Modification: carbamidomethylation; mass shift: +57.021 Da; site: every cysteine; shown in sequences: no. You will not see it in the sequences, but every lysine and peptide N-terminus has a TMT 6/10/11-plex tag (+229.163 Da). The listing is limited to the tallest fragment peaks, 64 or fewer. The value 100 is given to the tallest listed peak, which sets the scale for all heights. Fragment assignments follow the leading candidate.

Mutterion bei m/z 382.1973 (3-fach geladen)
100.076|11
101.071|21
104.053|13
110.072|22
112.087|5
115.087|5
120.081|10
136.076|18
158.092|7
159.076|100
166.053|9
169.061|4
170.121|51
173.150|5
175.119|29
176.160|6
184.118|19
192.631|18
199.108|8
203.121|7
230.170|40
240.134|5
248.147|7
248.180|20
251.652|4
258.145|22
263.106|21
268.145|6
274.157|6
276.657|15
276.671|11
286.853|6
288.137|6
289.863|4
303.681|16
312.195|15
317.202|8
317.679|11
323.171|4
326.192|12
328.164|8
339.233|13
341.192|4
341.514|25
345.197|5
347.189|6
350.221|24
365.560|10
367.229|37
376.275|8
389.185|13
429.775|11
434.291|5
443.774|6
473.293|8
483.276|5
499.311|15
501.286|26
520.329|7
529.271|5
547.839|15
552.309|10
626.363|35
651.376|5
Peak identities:
367.229: b1 +H
184.118: b1++
248.147: b2++ +Q
552.309: b3 +G
276.657: b3++
651.376: b4 +V
326.192: b4++
268.145: b3-NH3++
317.679: b4-NH3++
339.233: a1
101.071: Q immonium
104.053: M immonium
110.072: H immonium
230.170: tag ion
Suggested sequence: HQGVMVGMG, probability 0.80
Measured neutral mass: 1143.570 Da

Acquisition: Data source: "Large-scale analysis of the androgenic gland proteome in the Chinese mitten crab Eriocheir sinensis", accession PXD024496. Organism(s): Eriocheir sinensis. Experimental condition: material: androgenic gland. The enzyme used for digestion was trypsin. Acquisition: HCD on Q Exactive HF.